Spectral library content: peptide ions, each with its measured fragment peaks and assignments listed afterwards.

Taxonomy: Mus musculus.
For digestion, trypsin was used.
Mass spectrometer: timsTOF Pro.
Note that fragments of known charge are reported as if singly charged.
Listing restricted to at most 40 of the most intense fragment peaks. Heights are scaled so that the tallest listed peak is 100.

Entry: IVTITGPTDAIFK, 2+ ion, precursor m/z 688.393
213.16	26	b2
268.20	16	?
288.12	15	int(TDA)
294.18	17	y2
296.19	16	?
314.21	15	b3
316.18	13	?
325.19	15	?
339.24	16	?
353.14	13	?
381.28	24	?
385.17	18	int(PTDA)
386.16	18	?
399.29	18	?
415.25	18	int(VTIT)
427.29	17	b4
454.26	13	?
478.30	14	y4
482.26	13	?
523.29	20	y10-NH3++
544.24	18	?
550.25	19	?
551.28	14	?
573.81	18	y11-NH3++
581.31	16	?
657.30	13	?
671.83	15	?
679.31	12	?
721.07	14	?
740.35	13	?
791.43	66	y7
821.40	13	?
848.44	95	y8
868.46	13	?
931.49	24	y9-H2O
949.49	67	y9
950.50	100	?
1045.27	20	?
1163.62	39	y11
1184.66	12	?
Probability: 99%

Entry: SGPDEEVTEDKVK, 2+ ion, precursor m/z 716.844
213.08	14	?
256.14	12	?
260.14	11	?
331.19	15	?
342.12	32	?
347.13	12	?
357.15	14	?
374.27	10	y3
402.20	21	?
489.30	24	y4
522.73	13	?
552.21	13	?
571.76	16	?
578.29	33	?
582.79	14	?
587.28	12	y10-H2O++
628.29	20	?
635.83	14	?
652.81	12	?
673.33	13	y12++
685.36	16	?
692.84	12	?
707.83	23	precursor-H2O++
719.39	77	y6
739.26	12	?
783.40	12	?
847.39	16	?
875.38	73	?
946.43	11	?
947.50	27	y8
956.57	12	?
1003.48	11	?
1035.75	16	?
1076.54	25	y9
1118.54	100	?
1144.55	28	?
1288.62	74	y11
1290.59	25	?
1397.60	24	?
1431.69	92	?
Probability: 99%